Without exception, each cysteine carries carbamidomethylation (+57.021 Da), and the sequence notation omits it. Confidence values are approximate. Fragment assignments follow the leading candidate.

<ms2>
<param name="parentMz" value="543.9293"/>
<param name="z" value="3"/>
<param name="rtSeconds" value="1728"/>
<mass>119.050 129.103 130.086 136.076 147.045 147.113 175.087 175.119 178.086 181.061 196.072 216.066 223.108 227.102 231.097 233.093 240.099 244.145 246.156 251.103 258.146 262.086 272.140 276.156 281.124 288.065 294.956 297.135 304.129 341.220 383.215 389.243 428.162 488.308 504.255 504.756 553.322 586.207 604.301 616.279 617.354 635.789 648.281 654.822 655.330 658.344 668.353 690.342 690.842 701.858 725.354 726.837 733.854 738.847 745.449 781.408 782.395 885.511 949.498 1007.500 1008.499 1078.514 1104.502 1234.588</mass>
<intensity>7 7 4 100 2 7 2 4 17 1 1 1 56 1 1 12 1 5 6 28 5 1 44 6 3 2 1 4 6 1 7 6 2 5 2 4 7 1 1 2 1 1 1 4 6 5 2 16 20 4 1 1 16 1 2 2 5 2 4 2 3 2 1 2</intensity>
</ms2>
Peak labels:
129.10  y1-H2O
130.09  y1-NH3
136.08  imm Y
147.11  y1
223.11  a2
231.10  int(TE)
233.09  b2-H2O
251.10  b2
258.15  y2-H2O
276.16  y2
304.13  b3-H2O
389.24  y3
488.31  y4
604.30  y10 2+
617.35  y5
654.82  y11 2+
655.33  y11 2+ iso1
658.34  y12-CH4SO 2+
690.34  y12 2+
690.84  y12 2+ iso1
701.86  y13-CH4SO 2+
725.35  y13-NH3 2+
733.85  y13 2+
745.45  y6
885.51  y8-CH4SO
949.50  y8
Candidates, best first:
1. YSATEEGM(ox)KEVLEK (high, 99%)
Modifications: oxidation on M8; Chemical formula: C69H112N16O27S; Intensity explained: 68%; Backbone bonds with an ion: 11 of 13; Species: Homo sapiens; Neutral mass: 1628.766 Da; Residues whose order the peaks leave open: G7-M8

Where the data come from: The analysed material came from Homo sapiens. Precursor fragmentation: HCD.